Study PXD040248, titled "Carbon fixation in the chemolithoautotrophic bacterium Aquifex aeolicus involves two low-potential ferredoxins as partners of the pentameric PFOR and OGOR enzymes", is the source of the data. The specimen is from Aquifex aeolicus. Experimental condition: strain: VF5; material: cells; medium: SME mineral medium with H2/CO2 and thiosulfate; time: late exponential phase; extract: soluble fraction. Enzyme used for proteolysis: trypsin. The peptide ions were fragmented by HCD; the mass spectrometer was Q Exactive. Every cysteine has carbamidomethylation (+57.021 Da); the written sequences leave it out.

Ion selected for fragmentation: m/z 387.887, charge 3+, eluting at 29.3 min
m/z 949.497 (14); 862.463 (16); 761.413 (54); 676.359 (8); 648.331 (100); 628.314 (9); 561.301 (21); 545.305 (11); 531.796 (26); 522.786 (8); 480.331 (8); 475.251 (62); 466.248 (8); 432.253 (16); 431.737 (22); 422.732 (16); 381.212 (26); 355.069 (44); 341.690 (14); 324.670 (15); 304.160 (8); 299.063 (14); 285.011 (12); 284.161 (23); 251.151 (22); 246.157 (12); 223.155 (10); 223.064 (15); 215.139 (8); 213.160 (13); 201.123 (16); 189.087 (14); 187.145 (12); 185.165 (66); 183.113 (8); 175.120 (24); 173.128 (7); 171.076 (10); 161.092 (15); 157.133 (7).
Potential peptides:
1. VLSTLSEKER (confidence 99%)
Mods: none | Elemental formula: C49H88N14O18 | Calculated mass: 1160.6401 Da | Matched intensity: 74% | Bond coverage: 9 of 9 | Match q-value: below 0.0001 | Organism: Aquifex aeolicus | Neutral mass: 1160.639 Da
Peak labels: 648.331 = y(5), 185.165 = a(2), 475.251 = y(8)²⁺, 761.413 = y(6), 381.212 = y(6)²⁺, 531.796 = y(9)²⁺, 175.120 = y(1), 431.737 = y(7)²⁺, 561.301 = y(4), 422.732 = y(7)-H2O²⁺, 432.253 = y(3), 201.123 = int. LS, 862.463 = y(7), 161.092 = int. ST-CO, 324.670 = y(5)²⁺, 189.087 = int. ST, 949.497 = y(8), 213.160 = b(2), 187.145 = int. TL-CO, 171.076 = int. ST-H2O, 522.786 = y(9)-H2O²⁺, 304.160 = y(2), 466.248 = y(8)-H2O²⁺, 215.139 = int. TL, 183.113 = int. LS-H2O, 173.128 = int. LS-CO